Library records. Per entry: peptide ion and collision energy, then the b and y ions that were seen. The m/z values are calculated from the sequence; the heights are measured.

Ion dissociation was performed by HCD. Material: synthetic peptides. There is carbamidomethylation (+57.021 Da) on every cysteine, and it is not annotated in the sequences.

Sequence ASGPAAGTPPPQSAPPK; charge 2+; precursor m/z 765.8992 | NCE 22
- 313.151:2 b4
- 341.218:21 y3
- 384.188:7 b5
- 455.225:23 b6
- 459.756:1 y9 2+
- 512.246:6 b7
- 613.294:34 b8
- 658.354:10 y14 2+
- 686.865:13 y15 2+
- 821.452:4 y8
- 918.504:100 y9
- 1019.552:8 y10
- 1076.573:43 y11
- 1147.611:7 y12
- 1190.580:12 b14
- 1218.648:2 y13

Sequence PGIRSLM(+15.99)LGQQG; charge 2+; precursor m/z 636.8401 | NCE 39
- 155.081:16 b2
- 204.098:38 y2
- 268.166:4 b3
- 312.695:18 b6 2+
- 332.156:2 y3
- 386.213:100 b7 2+
- 424.267:21 b4
- 442.755:14 b8 2+
- 471.266:6 b9 2+
- 511.299:14 b5
- 535.295:7 b10 2+
- 624.383:32 b6
- 771.418:64 b7
- 884.502:15 b8
- 941.524:38 b9
- 1069.582:15 b10

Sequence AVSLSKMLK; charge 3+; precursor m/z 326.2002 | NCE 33
- 147.113:80 y1
- 171.113:32 b2
- 260.197:50 y2
- 303.686:5 y5 2+
- 360.228:9 y6 2+
- 391.237:57 y3
- 403.744:8 y7 2+
- 519.332:20 y4
- 606.364:100 y5
- 719.448:18 y6
- 806.480:17 y7

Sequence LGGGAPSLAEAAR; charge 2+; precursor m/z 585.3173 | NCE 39
- 171.113:9 b2
- 175.119:20 y1
- 228.134:4 b3
- 246.156:3 y2
- 285.156:7 b4
- 317.193:15 y3
- 356.193:3 b5
- 359.198:1 y7 2+
- 407.725:15 y8 2+
- 443.243:1 y9 2+
- 446.236:9 y4
- 453.246:1 b6
- 517.273:20 y5
- 540.278:1 b7
- 630.357:16 y6
- 717.389:26 y7
- 814.442:100 y8
- 853.441:1 b10
- 885.479:4 y9
- 942.500:4 y10
- 999.522:7 y11
- 1056.543:15 y12

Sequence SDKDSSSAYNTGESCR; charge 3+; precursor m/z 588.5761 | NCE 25
- 175.119:3 y1
- 203.066:3 b2
- 304.626:3 y5 2+
- 331.161:1 b3
- 335.150:3 y2
- 355.150:13 y6 2+
- 389.664:5 b8 2+
- 412.172:11 y7 2+
- 422.182:25 y3
- 446.188:5 b4
- 471.196:7 b9 2+
- 493.703:9 y8 2+
- 528.217:13 b10 2+
- 533.220:4 b5
- 551.224:19 y4
- 578.741:40 b11 2+
- 607.252:3 b12 2+
- 608.246:100 y5
- 620.252:4 b6
- 671.773:3 b13 2+
- 707.284:10 b7
- 709.293:52 y6
- 715.289:1 b14 2+
- 778.321:67 b8
- 823.336:43 y7
- 941.385:27 b9
- 986.400:6 y8
- 1055.428:15 b10
- 1057.437:1 y9

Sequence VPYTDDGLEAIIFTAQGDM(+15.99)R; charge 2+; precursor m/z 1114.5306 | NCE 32
- 175.119:8 y1
- 197.128:78 b2
- 322.154:80 y2
- 360.192:26 b3
- 461.239:19 b4
- 494.203:11 y4
- 576.266:26 b5
- 622.261:23 y5
- 691.293:41 b6
- 693.298:33 y6
- 748.315:9 b7
- 794.346:57 y7
- 861.399:22 b8
- 941.415:100 y8
- 1054.499:98 y9
- 1061.479:30 b10
- 1064.996:12 y19 2+
- 1167.583:44 y10
- 1238.620:49 y11
- 1367.662:40 y12
- 1537.768:22 y14

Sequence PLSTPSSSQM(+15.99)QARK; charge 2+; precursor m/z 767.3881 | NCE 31
- 211.144:37 b2
- 298.176:26 b3
- 303.214:4 y2
- 374.251:3 y3
- 399.224:24 b4
- 496.277:2 b5
- 502.310:3 y4
- 568.280:43 y10 2+
- 618.804:15 y11 2+
- 649.345:4 y5
- 662.320:35 y12 2+
- 694.335:6 b13 2+
- 718.862:16 y13 2+
- 757.373:2 b8
- 777.404:3 y6
- 864.436:6 y7
- 951.468:5 y8
- 1038.500:9 y9
- 1135.552:100 y10
- 1236.600:11 y11
- 1323.632:32 y12
- 1436.716:3 y13

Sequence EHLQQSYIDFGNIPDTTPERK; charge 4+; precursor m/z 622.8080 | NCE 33
- 147.113:7 y1
- 267.109:8 b2
- 303.214:5 y2
- 318.659:2 b5 2+
- 362.175:9 b6 2+
- 380.193:12 b3
- 423.719:1 y7 2+
- 443.706:3 b7 2+
- 472.246:34 y8 2+
- 508.251:12 b4
- 528.788:7 y9 2+
- 529.309:21 y4
- 585.809:2 y10 2+
- 614.320:20 y11 2+
- 618.307:4 y16 3+
- 630.357:8 y5
- 636.310:14 b5
- 687.854:15 y12 2+
- 723.342:25 b6
- 731.405:18 y6
- 745.368:24 y13 2+
- 801.910:11 y14 2+
- 846.432:8 y7
- 883.441:2 y15 2+
- 886.405:19 b7
- 943.484:100 y8
- 999.489:2 b8
- 1056.568:4 y9
- 1114.516:4 b9

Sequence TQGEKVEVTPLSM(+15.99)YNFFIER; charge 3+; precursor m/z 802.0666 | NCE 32
- 175.119:36 y1
- 230.114:51 b2
- 287.135:13 b3
- 304.162:31 y2
- 386.695:3 b7 2+
- 416.178:13 b4
- 417.246:26 y3
- 436.230:5 b8 2+
- 486.753:11 b9 2+
- 535.280:20 b10 2+
- 544.273:9 b5
- 564.314:47 y4
- 568.266:2 y8 2+
- 591.822:9 b11 2+
- 611.782:6 y9 2+
- 635.338:5 b12 2+
- 643.341:22 b6
- 708.856:14 b13 2+
- 711.382:53 y5
- 716.850:76 y11 2+
- 767.374:8 y12 2+
- 772.384:27 b7
- 825.425:83 y6
- 871.452:40 b8
- 972.500:88 b9
- 988.489:100 y7
- 1135.524:28 y8
- 1182.636:19 b11
- 1222.556:62 y9
- 1335.640:11 y10
- 1416.704:3 b13
- 1432.693:15 y11

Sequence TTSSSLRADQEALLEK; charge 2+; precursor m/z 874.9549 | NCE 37
- 147.113:74 y1
- 203.103:40 b2
- 276.155:62 y2
- 389.239:50 y3
- 502.324:25 y4
- 524.257:5 b10 2+
- 573.361:4 y5
- 588.778:34 b11 2+
- 624.297:27 b12 2+
- 733.384:11 b7
- 773.907:5 y14 2+
- 804.421:4 b8
- 919.448:80 b9
- 1016.526:5 y9
- 1047.506:17 b10
- 1176.549:67 b11
- 1247.586:100 b12
- 1360.670:75 b13
- 1473.754:17 b14
- 1602.797:5 b15

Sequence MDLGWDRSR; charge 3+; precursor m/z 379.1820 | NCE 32
- 175.119:23 y1
- 209.630:37 y3 2+
- 247.075:9 b2
- 262.151:10 y2
- 267.143:4 y4 2+
- 360.183:7 y5 2+
- 388.694:44 y6 2+
- 418.252:5 y3
- 445.236:100 y7 2+
- 502.749:55 y8 2+
- 533.279:2 y4
- 603.260:1 b5
- 776.380:3 y6